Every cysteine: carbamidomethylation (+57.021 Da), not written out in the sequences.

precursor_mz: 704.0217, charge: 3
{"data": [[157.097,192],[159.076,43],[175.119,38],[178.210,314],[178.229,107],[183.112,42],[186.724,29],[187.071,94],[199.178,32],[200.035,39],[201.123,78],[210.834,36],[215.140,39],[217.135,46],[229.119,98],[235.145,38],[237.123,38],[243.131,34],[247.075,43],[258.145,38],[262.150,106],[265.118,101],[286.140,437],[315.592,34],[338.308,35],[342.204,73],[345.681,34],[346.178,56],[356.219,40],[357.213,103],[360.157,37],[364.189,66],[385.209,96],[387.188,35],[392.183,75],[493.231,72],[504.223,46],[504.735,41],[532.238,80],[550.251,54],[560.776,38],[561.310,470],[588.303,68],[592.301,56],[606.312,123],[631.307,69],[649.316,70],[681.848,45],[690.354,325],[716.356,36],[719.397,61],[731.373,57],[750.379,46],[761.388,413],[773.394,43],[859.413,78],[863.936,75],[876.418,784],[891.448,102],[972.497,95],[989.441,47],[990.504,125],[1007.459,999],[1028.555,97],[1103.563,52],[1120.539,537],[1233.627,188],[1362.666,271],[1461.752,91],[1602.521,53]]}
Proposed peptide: VGEVTYVELLMDAEGK[+114.0429]SR (prob. 0.99)
Elemental formula: C90H148N24O32S | Intensity explained: 79% | Backbone bonds with an ion: 14 of 17 | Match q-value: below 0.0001 | Taxon: Homo sapiens | Measured neutral mass: 2109.043 Da
Identified fragments: 175.119 y1 | 262.150 y2 | 561.310 y4 | 690.354 y5 | 345.681 y5(2+) | 761.388 y6 | 876.418 y7 | 1007.459 y8 | 1120.539 y9 | 560.776 y9(2+) | 1233.627 y10 | 1362.666 y11 | 681.848 y11(2+) | 1461.752 y12 | 731.373 y12(2+) | 157.097 b2 | 286.140 b3 | 385.209 b4 | 649.316 b6 | 990.504 b9 | 989.441 y8-H2O | 631.307 b6-H2O | 859.413 b8-H2O | 972.497 b9-H2O | 258.145 a3 | 357.213 a4 | 159.076 internal GE-CO | 183.112 internal VT-H2O | 187.071 internal GE | 201.123 internal VT | 229.119 internal EV | 237.123 internal TY-CO | 247.075 internal MD | 265.118 internal TY | 342.204 internal VEL | 346.178 internal VTY-H2O | 356.219 internal ELL | 360.157 internal LMD | 364.189 internal VTY | 387.188 internal GEVT | 392.183 internal YVE | 493.231 internal EVTY

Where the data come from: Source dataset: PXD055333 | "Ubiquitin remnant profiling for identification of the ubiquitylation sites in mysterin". Source organism: Homo sapiens. Recorded for this sample: strain: HEK293T; material: cells; genotype: mysterin RZ finger mutant (H4509A) overexpression; extract: K-ε-GG ubiquitin remnant peptide enrichment. Proteolysis: trypsin. Fragmentation by HCD; spectra measured on Orbitrap Fusion Lumos.